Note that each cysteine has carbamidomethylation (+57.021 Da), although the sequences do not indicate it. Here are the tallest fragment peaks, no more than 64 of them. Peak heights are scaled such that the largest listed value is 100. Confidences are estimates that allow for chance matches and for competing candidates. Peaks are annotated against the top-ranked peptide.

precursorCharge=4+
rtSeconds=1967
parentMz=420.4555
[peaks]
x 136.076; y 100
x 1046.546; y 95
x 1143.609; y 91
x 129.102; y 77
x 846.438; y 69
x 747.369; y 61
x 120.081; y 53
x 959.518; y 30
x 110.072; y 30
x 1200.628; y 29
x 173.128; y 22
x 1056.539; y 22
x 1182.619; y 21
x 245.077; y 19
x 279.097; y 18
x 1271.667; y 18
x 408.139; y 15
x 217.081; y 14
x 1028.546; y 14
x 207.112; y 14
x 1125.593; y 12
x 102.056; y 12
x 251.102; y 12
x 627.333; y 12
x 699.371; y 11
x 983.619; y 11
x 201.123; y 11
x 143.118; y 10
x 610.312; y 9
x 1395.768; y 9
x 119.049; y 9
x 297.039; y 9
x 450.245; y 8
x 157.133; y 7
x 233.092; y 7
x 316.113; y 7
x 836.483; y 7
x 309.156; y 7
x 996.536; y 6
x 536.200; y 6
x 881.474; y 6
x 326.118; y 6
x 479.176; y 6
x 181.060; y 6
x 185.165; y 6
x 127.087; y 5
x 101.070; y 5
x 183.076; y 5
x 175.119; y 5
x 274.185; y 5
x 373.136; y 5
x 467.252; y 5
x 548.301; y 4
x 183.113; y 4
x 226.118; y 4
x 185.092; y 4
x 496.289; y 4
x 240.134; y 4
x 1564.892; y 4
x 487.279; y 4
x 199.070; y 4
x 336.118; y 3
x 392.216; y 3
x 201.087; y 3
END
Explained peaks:
  102.056 immonium E
  110.072 immonium H
  120.081 immonium F
  136.076 immonium Y
  173.128 internal SI-CO
  183.076 internal EA-H2O
  183.113 internal SI-H2O
  185.092 internal PS
  201.087 internal EA
  201.123 internal SI
  217.081 internal DE-CO
  226.118 internal AGP
  245.077 internal DE
  251.102 a2
  279.097 b2
  316.113 internal DEA
  326.118 y2
  373.136 internal DEAG
  408.139 b3
  479.176 b4
  536.200 b5
  610.312 y4
  627.333 y11-H2O++
  747.369 y5
  846.438 y6
  959.518 y7
  1028.546 y8-H2O
  1046.546 y8
  1125.593 y9-H2O
  1143.609 y9
  1182.619 y10-H2O
  1200.628 y10
  1271.667 y11
What it could be:
* YDEAGPSIVHRKCF [99%]
Calculated monoisotopic mass: 1677.7933 Da
Mass error: -0.3 ppm
Intensity explained: 74%
Cleavages seen: 10 of 13
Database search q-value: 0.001
Neutral mass: 1677.793 Da
Order taken from the database: Y1-D2, R11-K12, C13-F14

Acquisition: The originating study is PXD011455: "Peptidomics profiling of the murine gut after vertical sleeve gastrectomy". Species of origin: Mus musculus. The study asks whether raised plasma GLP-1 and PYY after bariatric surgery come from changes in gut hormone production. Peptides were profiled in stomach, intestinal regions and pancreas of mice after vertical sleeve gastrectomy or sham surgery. Experimental condition: extract: 80% acetonitrile supernatant, HLB solid phase extraction, reduced and alkylated peptides. Which protease was used? None; the peptides were measured undigested. Data acquired on Q Exactive.